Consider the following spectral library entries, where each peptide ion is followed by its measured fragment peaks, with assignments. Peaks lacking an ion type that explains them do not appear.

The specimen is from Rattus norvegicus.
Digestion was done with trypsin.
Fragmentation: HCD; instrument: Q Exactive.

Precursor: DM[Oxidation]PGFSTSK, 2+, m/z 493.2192
147.113 65 y1
263.069 18 b2
335.196 65 y3
362.187 10 y7++
422.225 14 y4
626.316 10 y6
705.356 12 y7-H2O
723.365 100 y7
Match probability: 0.99